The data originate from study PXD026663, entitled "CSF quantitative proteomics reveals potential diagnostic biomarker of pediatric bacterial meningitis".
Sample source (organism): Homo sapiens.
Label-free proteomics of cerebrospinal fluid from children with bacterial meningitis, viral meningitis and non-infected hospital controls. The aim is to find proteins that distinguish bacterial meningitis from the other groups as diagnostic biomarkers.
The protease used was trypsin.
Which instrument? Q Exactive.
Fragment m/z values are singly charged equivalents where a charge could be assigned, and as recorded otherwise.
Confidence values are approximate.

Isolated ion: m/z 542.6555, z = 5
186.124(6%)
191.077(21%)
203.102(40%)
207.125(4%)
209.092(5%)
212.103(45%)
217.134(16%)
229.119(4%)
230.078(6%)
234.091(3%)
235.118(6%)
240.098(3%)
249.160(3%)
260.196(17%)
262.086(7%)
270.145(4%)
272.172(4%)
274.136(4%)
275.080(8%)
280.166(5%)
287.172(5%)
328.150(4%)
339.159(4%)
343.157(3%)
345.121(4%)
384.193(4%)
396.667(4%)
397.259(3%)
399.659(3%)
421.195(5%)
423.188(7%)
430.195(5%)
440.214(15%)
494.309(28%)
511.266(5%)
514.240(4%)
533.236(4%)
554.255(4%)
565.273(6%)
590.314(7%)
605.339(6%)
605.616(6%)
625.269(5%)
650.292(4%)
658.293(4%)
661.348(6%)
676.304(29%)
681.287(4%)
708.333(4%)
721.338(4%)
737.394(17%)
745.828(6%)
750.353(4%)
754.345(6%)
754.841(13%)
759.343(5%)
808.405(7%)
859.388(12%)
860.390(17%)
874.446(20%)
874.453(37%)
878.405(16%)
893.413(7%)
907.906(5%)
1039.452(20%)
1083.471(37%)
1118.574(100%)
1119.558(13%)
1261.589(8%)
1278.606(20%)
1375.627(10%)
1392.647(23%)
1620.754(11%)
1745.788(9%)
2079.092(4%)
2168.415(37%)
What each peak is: 260.20 [y2 +LK], 397.26 [y3 +H], 494.31 [y4 +P], 737.39 [y6 +DQ], 874.45 [y7 +H], 511.27 [y8++ +F], 1118.57 [y9 +P], 1278.61 [y10 +C[Carbamidomethyl]], 1392.65 [y11 +N], 754.35 [y12++ +D], 1620.75 [y13 +L], 203.10 [b2 +TT], 750.35 [b6], 878.41 [b7 +Q], 658.29 [b16+++], 605.34 [y5-NH3], 1261.59 [y10-NH3], 1375.63 [y11-NH3], 745.83 [y12-NH3++], 859.39 [y14-NH3++], 345.12 [b3-H2O], 860.39 [b7-H2O], 207.13 [internal PH-CO], 212.10 [internal PN], 229.12 [internal LD], 230.08 [internal DN], 234.09 [internal TC[Carbamidomethyl]-CO], 235.12 [internal PH], 262.09 [internal TC[Carbamidomethyl]], 275.08 [internal NC[Carbamidomethyl]], 287.17 [internal TK[Carbamidomethyl]], 440.21 [internal PNLD], 554.26 [internal PNLDN], 625.27 [internal PFHDQ]
First choice: TTC[Carbamidomethyl]TK[Carbamidomethyl]TQPNLDNC[Carbamidomethyl]PFHDQPHLK
Certainty: 0.70